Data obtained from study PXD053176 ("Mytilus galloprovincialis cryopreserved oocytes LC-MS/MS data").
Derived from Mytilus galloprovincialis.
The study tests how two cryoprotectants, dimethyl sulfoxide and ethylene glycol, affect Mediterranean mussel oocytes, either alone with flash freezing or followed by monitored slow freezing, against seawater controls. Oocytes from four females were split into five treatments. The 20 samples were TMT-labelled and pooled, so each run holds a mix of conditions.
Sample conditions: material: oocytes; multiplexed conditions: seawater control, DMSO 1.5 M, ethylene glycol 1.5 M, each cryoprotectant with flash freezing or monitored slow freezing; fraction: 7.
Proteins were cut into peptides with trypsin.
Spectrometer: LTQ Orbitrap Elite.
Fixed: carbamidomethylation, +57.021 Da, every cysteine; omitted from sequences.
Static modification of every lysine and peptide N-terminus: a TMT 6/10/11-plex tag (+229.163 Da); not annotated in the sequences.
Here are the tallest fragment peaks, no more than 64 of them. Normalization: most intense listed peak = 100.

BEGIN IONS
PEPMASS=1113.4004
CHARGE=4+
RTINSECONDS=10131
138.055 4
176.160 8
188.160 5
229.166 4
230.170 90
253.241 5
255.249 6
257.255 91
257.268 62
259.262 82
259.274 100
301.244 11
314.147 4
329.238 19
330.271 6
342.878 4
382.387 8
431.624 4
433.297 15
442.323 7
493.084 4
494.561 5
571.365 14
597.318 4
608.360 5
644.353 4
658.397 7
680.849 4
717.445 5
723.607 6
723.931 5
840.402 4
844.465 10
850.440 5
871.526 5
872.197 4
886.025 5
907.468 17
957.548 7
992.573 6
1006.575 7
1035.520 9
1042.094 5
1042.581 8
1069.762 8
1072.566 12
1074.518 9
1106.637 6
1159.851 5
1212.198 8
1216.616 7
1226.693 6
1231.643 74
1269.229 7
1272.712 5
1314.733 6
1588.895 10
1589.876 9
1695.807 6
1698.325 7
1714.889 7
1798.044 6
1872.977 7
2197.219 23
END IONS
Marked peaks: {"433.297": "y2", "850.440": "y6", "907.468": "y7", "1035.520": "y8", "1231.643": "y10", "1588.895": "y11", "329.238": "b1", "442.323": "b2", "571.365": "b3", "658.397": "b4", "844.465": "b6", "957.548": "b7", "1072.566": "b8", "1006.575": "b15^2", "1042.094": "b16^2", "2197.219": "b17", "1212.198": "b19^2", "301.244": "a1", "314.147": "internal QAN", "230.170": "whole tag"}
Likeliest peptide: VLESADLDKLNLGGQANIIIVNLKPVQGSSNEGK
Confidence: secure
Calculated mass: 4449.5618 Da
Error: +2.4 ppm
Explained intensity: 39%
Cleavages seen: 17 of 33
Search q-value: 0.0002
Observed mass: 4449.572 Da
Order not fixed by the main ion series: A5-D6, K9-Q15, I20-L23, P25-V26, S29-E32, G33-K34